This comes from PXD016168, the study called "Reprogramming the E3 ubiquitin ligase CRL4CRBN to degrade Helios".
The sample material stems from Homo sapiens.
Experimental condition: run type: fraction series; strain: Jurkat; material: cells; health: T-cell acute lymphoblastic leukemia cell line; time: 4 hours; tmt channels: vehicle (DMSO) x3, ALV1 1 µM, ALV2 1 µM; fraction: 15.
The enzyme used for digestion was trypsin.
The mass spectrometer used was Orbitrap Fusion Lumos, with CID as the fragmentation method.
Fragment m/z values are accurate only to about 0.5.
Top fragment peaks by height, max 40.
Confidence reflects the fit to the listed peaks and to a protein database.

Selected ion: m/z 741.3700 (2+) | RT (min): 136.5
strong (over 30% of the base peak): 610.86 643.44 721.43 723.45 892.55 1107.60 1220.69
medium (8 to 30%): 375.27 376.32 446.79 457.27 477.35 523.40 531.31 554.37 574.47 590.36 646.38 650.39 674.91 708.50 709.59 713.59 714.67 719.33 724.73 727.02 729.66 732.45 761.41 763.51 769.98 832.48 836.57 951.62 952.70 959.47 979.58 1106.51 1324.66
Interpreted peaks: y3 +LQD = 375.27 | y5 +SQ = 590.36 | y6 +E = 719.33 | y7 +L = 832.48 | b4 = 650.39 | b5 +L = 763.51 | b6 +E = 892.55 | b7 +S = 979.58 | b8 +Q = 1107.60 | b9 +L = 1220.69 | precursor-H2O(2+) = 732.45
Best match: [TMT6plex]-DFSALESQLQD 99%
Calculated monoisotopic mass: 1480.7248 Da
Mass error: +0.4 ppm
Bond coverage: 6 of 10
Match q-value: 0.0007
Source protein: Myosin-9 (MYH9, P35579)
Location: 1302-1312
Taxon: Homo sapiens
Measured neutral mass: 1480.725 Da
Specificity: one end was not made by the enzyme